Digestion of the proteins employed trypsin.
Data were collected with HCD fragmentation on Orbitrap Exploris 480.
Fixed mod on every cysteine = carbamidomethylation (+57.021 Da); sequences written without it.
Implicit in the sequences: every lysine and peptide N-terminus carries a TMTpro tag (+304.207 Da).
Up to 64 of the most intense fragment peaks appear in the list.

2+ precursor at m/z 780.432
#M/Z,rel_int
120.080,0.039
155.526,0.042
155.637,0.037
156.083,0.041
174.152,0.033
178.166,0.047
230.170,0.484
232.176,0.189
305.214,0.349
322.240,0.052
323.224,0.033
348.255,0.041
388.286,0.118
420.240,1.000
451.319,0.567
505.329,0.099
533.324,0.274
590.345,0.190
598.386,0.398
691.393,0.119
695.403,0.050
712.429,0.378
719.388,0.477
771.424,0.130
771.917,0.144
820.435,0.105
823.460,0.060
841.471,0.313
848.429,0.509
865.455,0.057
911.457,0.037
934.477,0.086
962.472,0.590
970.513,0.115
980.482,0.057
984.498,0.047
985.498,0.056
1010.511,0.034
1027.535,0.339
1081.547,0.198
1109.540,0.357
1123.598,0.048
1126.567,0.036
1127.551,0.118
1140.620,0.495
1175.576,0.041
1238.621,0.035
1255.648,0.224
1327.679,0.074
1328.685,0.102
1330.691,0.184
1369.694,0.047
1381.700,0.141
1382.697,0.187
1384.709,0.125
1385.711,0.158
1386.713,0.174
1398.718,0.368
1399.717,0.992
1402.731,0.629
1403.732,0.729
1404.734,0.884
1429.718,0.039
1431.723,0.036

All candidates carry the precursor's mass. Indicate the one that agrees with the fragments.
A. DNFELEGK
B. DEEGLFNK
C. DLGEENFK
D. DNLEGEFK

C. Series b and y, matched ions: 4 for A, 6 for B, 14 for C and 6 for D.

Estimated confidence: 99%
Identified fragments: 120.080 -> imm. F; 305.214 -> intact tag; 420.240 -> b1+; 451.319 -> y1+; 505.329 -> a2+; 533.324 -> b2+; 590.345 -> b3+; 598.386 -> y2+; 691.393 -> a4+; 695.403 -> y3-NH3+; 712.429 -> y3+; 719.388 -> b4+; 771.424 -> parent-H2O++; 771.917 -> parent-NH3++; 820.435 -> a5+; 823.460 -> y4-H2O+; 841.471 -> y4+; 848.429 -> b5+; 934.477 -> a6+; 962.472 -> b6+; 970.513 -> y5+; 1010.511 -> y6-NH3+; 1027.535 -> y6+; 1081.547 -> a7+; 1109.540 -> b7+; 1123.598 -> y7-NH3+; 1140.620 -> y7+